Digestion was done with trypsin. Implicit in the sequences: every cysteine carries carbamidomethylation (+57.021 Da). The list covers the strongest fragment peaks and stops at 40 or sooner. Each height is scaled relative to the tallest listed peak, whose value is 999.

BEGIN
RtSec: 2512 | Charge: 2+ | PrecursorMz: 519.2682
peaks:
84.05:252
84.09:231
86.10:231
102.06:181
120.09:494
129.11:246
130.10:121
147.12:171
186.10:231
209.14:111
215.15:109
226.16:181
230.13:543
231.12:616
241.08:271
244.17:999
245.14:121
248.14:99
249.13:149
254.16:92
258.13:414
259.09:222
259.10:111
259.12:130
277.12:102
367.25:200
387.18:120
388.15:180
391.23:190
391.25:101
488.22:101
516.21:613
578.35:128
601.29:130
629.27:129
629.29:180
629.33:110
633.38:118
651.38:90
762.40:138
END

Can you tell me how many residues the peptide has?
It contains 8 residues.

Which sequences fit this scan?
QFEEIFPK
How sure: 99%

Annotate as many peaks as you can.
120.09: Imm-F; 147.12: y1; 226.16: y2-H2O; 244.17: y2; 248.14: a2; 258.13: b2-H2O; 259.10: b2-NH3; 387.18: b3-H2O; 388.15: b3-NH3; 391.23: y3; 516.21: b4-H2O; 629.29: b5-H2O; 633.38: y5; 762.40: y6

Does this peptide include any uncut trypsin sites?
No missed sites.